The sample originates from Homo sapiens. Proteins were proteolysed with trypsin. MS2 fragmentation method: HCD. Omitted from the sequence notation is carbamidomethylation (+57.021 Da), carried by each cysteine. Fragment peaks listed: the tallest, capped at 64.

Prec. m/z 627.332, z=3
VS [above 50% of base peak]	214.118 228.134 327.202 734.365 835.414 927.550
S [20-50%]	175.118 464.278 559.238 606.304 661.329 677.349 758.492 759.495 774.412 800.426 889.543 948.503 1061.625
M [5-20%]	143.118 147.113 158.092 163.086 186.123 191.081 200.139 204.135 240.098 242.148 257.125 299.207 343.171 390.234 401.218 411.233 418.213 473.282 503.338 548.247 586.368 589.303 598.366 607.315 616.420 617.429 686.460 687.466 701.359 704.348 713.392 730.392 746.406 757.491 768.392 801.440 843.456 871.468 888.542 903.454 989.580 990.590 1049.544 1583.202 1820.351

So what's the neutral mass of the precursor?
In daltons, 1878.974, from (m/z − 1.00728) × 3.

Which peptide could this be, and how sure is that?
1. [+43.0058]-GLIQQFTTITGASESVGK | confident, 99%

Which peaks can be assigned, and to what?
147.113: y1+; 186.123: a2+; 204.135: y2+; 214.118: b2+; 299.207: a3+; 327.202: b3+; 390.234: y4+; 418.213: y9++; 606.304: y6+; 677.349: y7+; 704.348: y14-H2O++; 730.392: b6+; 734.365: y8+; 768.392: y15-H2O++; 835.414: y9+; 948.503: y10+; 1049.544: y11+

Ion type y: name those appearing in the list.
y1, y2, y4, y6, y7, y8, y9, y10 and y11.

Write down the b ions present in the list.
b2, b3 and b6.

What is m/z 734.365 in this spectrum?
m/z 734.365 is y8+: the last 8 residues (GASESVGK), charge 1+.

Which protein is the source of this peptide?
UBX domain-containing protein 7 (UBXN7, O94888), residues 15 to 32.